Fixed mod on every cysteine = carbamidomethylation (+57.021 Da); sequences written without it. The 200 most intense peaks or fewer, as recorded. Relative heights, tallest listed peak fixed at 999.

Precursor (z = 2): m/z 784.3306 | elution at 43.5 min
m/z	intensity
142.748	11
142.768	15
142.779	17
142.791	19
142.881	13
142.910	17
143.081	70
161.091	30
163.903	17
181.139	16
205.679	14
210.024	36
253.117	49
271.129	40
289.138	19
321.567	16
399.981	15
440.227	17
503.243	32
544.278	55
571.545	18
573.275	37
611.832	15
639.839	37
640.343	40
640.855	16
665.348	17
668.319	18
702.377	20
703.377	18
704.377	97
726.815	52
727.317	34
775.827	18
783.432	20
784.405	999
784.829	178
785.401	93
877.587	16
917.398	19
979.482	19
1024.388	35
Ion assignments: 181.139 y1, 544.278 y4, 726.815 y11^2+, 727.317 y11^2+ isotope, 775.827 parent-NH3^2+, 917.398 y7, 1024.388 b8
Interpretation: DR(+6.02)EEDEEDAYER(+6.02) (prob. 45%)

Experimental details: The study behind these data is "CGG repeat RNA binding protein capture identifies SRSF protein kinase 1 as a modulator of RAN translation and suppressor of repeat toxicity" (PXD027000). The sample material stems from Homo sapiens. Experimental condition: strain: HEK293T; material: cells; extract: FLAG pull-down of PP7-tagged RNA. Peptides were generated by digestion with trypsin. For these measurements the instrument was Orbitrap Fusion and fragmentation was done by HCD.